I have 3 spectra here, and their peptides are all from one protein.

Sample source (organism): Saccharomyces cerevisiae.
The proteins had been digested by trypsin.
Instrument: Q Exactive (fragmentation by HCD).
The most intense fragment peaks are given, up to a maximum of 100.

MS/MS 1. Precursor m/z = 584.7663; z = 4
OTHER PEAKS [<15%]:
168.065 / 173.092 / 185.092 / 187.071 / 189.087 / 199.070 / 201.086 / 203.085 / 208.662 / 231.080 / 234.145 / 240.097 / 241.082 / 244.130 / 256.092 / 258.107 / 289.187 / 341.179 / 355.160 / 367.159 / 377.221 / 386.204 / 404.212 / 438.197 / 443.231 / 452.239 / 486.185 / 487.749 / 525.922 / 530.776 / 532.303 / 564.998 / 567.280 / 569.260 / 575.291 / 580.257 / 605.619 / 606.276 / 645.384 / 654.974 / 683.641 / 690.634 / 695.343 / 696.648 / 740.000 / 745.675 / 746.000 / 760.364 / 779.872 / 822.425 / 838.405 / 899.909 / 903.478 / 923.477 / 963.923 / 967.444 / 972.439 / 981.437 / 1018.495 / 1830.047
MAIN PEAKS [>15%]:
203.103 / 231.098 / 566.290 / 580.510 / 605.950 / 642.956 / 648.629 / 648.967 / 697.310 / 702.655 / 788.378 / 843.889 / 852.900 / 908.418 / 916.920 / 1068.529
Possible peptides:
1) TEGSEQEGENEKDEEIKQEK (confidence 0.99)
Peak labels: 187.07 = int. EG; 203.10 = a2; 231.10 = b2; 240.10 = int. EQ-H2O; 244.13 = int. KD; 258.11 = int. EQ; 386.20 = y3-H2O; 404.21 = y3; 443.23 = y7-H2O^2+; 452.24 = y7^2+; 486.19 = b5-H2O; 525.92 = y13^3+; 532.30 = y4; 580.26 = precursor-H2O^4+; 580.51 = precursor-NH3^4+; 645.38 = y5; 683.64 = y17^3+; 695.34 = y11^2+; 702.66 = y18^3+; 745.68 = y19^3+; 779.87 = y13-NH3^2+; 788.38 = y13^2+; 843.89 = y14-H2O^2+; 852.90 = y14^2+; 903.48 = y7; 908.42 = y15-NH3^2+; 916.92 = y15^2+; 972.44 = y16-H2O^2+; 981.44 = y16^2+; 1018.50 = y8

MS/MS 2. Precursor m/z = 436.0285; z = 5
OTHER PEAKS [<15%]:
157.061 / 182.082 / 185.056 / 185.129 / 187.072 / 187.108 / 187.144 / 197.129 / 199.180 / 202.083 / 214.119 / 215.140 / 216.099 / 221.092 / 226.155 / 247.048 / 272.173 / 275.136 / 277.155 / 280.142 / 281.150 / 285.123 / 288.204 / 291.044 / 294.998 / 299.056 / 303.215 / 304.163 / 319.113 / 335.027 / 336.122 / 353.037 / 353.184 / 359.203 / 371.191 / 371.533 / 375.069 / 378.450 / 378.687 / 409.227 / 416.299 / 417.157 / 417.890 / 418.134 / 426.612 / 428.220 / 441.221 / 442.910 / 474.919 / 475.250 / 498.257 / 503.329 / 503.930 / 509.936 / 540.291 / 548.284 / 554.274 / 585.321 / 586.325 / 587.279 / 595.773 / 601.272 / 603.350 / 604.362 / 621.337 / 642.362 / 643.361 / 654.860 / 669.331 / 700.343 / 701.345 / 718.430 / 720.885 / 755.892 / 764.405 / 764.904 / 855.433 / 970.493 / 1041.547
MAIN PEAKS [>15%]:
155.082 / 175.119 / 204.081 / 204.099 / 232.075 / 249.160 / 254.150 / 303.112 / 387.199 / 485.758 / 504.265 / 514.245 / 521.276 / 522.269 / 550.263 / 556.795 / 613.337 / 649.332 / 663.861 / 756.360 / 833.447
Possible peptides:
1) RTEYVSNTIAAHDNTSLKR (confidence 0.99)
Peak labels: 175.12 = y1; 280.14 = int. AAH; 303.22 = y2; 359.20 = a3; 371.53 = y10^3+; 387.20 = b3; 409.23 = y11^3+; 416.30 = y3; 442.91 = y12^3+; 485.76 = y8^2+; 503.33 = y4; 509.94 = y14^3+; 521.28 = y9^2+; 522.27 = a4; 548.28 = y10-NH3^2+; 550.26 = b4; 556.80 = y10^2+; 613.34 = y11^2+; 621.34 = a5; 649.33 = b5; 654.86 = y12-H2O^2+; 663.86 = y12^2+; 720.89 = y13^2+; 755.89 = y14-NH3^2+; 764.41 = y14^2+; 764.90 = y14^2+ 13C; 833.45 = y7; 1041.55 = y9

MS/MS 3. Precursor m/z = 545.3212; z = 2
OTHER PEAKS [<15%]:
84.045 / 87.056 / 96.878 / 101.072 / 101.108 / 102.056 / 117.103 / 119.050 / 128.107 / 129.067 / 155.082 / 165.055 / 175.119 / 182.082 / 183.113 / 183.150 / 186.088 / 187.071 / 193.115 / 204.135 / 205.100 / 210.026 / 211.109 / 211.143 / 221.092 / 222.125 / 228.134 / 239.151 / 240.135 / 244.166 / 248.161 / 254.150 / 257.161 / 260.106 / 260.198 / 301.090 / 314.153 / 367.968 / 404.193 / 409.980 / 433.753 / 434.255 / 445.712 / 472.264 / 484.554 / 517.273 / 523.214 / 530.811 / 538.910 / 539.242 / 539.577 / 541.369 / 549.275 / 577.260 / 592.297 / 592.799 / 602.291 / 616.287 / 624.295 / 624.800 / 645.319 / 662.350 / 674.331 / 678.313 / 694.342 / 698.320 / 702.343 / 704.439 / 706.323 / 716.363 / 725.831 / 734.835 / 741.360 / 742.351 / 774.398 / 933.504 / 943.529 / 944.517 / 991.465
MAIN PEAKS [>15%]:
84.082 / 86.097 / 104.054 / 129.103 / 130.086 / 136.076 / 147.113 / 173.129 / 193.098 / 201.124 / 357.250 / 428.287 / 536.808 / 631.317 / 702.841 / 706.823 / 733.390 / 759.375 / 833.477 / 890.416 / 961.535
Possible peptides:
1) KQEYIAPIK (confidence 0.99)
Peak labels: 84.05 = imm. E-H2O; 84.08 = imm. K-NH3; 86.10 = imm. L/I; 101.07 = imm. Q; 101.11 = a1; 102.06 = imm. E; 129.10 = y1-H2O; 130.09 = y1-NH3; 136.08 = imm. Y; 147.11 = y1; 239.15 = b2-H2O; 240.14 = b2-NH3; 257.16 = b2; 260.20 = y2; 357.25 = y3; 428.29 = y4; 472.26 = b8^2+; 536.81 = precursor-NH3^2+; 541.37 = y5; 645.32 = b5-NH3; 662.35 = b5; 704.44 = y6; 716.36 = b6-NH3; 733.39 = b6; 833.48 = y7; 943.53 = b8; 944.52 = y8-NH3; 961.54 = y8
Likely interfering peptide: VTMQNLNDR (2+), giving 175.12 = y1; 201.12 = b2; 404.19 = y3; 517.27 = y4; 631.32 = y5; 759.38 = y6; 890.42 = y7; 991.47 = y8

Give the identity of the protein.
RNA polymerase II-associated protein 1 (PAF1, P38351).

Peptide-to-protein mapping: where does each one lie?
KQEYIAPIK (4-12), RTEYVSNTIAAHDNTSLKR (120-138), TEGSEQEGENEKDEEIKQEK (385-404).

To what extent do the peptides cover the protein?
Covered: 48 of 445 residues = 11%.